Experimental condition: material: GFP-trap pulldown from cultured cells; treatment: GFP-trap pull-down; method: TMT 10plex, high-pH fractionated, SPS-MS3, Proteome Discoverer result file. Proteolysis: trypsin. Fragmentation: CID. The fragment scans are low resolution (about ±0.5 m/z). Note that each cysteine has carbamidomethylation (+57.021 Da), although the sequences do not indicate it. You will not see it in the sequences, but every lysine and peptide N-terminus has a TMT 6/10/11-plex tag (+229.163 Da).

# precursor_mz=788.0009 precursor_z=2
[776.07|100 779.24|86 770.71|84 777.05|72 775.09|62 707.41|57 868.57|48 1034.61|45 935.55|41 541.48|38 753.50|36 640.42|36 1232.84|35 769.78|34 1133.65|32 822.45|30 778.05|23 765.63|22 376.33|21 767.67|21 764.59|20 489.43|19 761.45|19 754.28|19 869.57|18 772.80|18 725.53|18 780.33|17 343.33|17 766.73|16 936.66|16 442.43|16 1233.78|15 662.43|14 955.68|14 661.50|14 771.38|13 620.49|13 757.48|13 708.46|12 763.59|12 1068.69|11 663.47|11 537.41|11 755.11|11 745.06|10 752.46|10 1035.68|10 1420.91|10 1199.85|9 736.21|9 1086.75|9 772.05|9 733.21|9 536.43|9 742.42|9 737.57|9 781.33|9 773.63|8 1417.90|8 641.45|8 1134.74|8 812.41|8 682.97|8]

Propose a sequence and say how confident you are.
IVVVLDSMIK (high, 99%)

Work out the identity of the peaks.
{"y1": 376.33, "y2": 489.43, "y3": 620.49, "y4": 707.41, "y5": 822.45, "y6": 935.55, "y7": 1034.61, "y8": 1133.65, "y9": 1232.84, "b1": 343.33, "b2": 442.43, "b3": 541.48, "b4": 640.42, "b5": 753.50, "b6": 868.57, "b7": 955.68, "b8": 1086.75, "b9": 1199.85, "b8-H2O": 1068.69, "a5": 725.53, "parent-H2O^2": 779.24, "b4 isotope": 641.45, "y4 isotope": 708.46, "b6 isotope": 869.57, "y6 isotope": 936.66, "y7 isotope": 1035.68, "y8 isotope": 1134.74, "y9 isotope": 1233.78}

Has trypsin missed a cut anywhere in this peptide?
Zero.

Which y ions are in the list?
y1, y2, y3, y4, y5, y6, y7, y8 and y9.

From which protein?
WD repeat domain phosphoinositide-interacting protein 3 (WDR45B, Q5MNZ6), residues 112 to 121.